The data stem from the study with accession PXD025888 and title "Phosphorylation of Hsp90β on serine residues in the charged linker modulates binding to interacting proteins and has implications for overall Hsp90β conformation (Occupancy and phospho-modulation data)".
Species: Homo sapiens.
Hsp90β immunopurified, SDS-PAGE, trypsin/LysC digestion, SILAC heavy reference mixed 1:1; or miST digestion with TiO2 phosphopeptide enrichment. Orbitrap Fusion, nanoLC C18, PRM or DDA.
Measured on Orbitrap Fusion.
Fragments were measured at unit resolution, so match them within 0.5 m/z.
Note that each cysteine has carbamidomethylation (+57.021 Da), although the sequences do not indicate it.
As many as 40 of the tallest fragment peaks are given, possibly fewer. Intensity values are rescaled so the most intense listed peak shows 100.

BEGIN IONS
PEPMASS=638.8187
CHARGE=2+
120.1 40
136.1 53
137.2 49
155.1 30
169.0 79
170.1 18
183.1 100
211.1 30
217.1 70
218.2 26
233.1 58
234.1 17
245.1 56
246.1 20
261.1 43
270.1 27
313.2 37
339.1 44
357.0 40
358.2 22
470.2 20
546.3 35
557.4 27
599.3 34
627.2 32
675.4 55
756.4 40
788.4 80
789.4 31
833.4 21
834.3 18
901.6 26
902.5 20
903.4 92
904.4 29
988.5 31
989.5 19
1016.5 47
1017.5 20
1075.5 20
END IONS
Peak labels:
155.1  y1 +K(+8)
313.2  y3 +TG
627.2  y6 +GQE
756.4  y7 +E
903.4  y8 +F
1016.5  y9 +L
557.4  y10 2+ +P
261.1  b2 +YP
233.1  a2
120.1  imm(F)
904.4  y8 isotope
1017.5  y9 isotope
Match: YPLFEGQETGK(+8)
Chance of being right: 99%
Elemental formula: C52[13C]6H85N11[15N]2O19
Mass error: +0.1 ppm
Bonds covered: 7 of 10
From protein: Glycine--tRNA ligase (GARS1, P41250)
Organism: Homo sapiens
Observed mass: 1275.623 Da
Order taken from the database: G6-E8, T9-G10